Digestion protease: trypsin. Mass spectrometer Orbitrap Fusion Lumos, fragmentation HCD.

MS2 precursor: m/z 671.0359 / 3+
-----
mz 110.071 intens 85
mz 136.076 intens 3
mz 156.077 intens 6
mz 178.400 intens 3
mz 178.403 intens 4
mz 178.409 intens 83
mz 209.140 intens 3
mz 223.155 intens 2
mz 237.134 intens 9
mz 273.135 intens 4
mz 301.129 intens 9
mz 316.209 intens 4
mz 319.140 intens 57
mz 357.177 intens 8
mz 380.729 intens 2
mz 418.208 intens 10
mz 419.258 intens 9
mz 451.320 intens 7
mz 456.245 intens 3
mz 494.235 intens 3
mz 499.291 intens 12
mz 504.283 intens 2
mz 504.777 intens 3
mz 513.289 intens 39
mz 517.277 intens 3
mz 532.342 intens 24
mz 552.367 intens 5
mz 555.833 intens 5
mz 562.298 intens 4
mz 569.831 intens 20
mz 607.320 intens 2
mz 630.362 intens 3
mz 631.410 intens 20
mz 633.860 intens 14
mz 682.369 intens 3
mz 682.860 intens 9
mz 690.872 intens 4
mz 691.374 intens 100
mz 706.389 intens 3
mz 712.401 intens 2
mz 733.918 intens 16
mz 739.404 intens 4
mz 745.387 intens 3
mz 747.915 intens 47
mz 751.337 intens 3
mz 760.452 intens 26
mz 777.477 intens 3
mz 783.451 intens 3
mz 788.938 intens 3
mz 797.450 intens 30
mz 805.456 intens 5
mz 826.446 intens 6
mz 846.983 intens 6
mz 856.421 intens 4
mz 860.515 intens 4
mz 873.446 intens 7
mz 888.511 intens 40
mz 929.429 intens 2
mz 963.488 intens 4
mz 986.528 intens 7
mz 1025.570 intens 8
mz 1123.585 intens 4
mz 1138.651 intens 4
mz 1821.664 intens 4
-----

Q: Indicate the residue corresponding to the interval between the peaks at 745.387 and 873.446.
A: With a residue mass of 128.059, glutamine (Q) matches the gap of 128.059.

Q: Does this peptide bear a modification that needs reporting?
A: Yes, the following: a TMTpro tag on the N-terminus.

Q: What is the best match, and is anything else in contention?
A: (tmtpro)-NLVEQHIQDIVVHY, probability 0.99

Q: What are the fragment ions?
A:
m/z 319.140: y(2)+
m/z 418.208: y(3)+
m/z 517.277: y(4)+
m/z 630.362: y(5)+
m/z 745.387: y(6)+
m/z 873.446: y(7)+
m/z 986.528: y(8)+
m/z 1123.585: y(9)+
m/z 562.298: y(9)++
m/z 419.258: b(1)+
m/z 532.342: b(2)+
m/z 631.410: b(3)+
m/z 760.452: b(4)+
m/z 888.511: b(5)+
m/z 1025.570: b(6)+
m/z 513.289: b(6)++
m/z 1138.651: b(7)+
m/z 569.831: b(7)++
m/z 633.860: b(8)++
m/z 691.374: b(9)++
m/z 747.915: b(10)++
m/z 797.450: b(11)++
m/z 846.983: b(12)++
m/z 301.129: y(2)-H2O+
m/z 856.421: y(7)-NH3+
m/z 504.283: b(6)-H2O++
m/z 504.777: b(6)-NH3++
m/z 682.369: b(9)-H2O++
m/z 682.860: b(9)-NH3++
m/z 739.404: b(10)-NH3++
m/z 788.938: b(11)-NH3++
m/z 860.515: a(5)+
m/z 209.140: VH-CO internal
m/z 237.134: VH internal
m/z 357.177: VEQ internal
m/z 456.245: QDIV internal
m/z 494.235: VEQH internal
m/z 110.071: imm(H)
m/z 136.076: imm(Y)

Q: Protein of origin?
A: Dolichyl-diphosphooligosaccharide--protein glycosyltransferase subunit 1 (RPN1, P04843), residues 415 to 428.

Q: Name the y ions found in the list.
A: y2, y3, y4, y5, y6, y7, y8 and y9.

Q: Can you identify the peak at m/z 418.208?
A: At m/z 418.208 the ion is y(3)+, which denotes the last 3 residues (VHY), charge 1+.

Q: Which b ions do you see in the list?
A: b1, b2, b3, b4, b5, b6, b7, b8, b9, b10, b11 and b12.